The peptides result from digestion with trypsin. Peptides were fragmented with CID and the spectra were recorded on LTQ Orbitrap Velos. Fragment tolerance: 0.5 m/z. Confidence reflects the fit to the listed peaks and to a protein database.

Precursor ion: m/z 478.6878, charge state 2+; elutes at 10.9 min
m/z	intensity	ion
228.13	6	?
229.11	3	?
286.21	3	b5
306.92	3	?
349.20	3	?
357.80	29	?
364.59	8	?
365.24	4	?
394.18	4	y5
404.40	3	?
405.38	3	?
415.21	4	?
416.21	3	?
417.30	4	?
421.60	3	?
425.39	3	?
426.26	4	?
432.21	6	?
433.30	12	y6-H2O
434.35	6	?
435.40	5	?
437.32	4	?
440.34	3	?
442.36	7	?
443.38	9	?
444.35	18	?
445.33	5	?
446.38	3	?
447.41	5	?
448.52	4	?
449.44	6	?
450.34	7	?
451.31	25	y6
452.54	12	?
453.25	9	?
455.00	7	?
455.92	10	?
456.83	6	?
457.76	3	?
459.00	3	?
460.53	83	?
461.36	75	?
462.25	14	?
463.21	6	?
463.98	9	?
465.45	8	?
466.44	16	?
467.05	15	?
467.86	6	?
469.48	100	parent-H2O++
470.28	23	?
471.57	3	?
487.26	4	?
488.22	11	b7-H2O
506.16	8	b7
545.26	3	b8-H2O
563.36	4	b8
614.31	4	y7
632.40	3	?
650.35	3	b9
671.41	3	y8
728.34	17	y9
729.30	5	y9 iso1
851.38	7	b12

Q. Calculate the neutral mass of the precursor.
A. It comes to 955.361 Da, via (m/z − 1.00728) × 2.

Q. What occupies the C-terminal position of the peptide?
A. Residue: serine (S).

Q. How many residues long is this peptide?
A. Number of residues: 13.

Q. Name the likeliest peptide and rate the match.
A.
1. GGGGGGYGSGGSS | 99%

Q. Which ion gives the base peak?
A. That's parent-H2O++ at m/z 469.48, in other words the whole peptide after loss of water.

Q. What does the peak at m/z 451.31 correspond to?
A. The peak at m/z 451.31 is the ion y6, which here means the last 6 residues (GSGGSS), charge 1+.

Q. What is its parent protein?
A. Keratin, type II cytoskeletal 1 (KRT1, P04264, Homo sapiens), residues 519 to 531.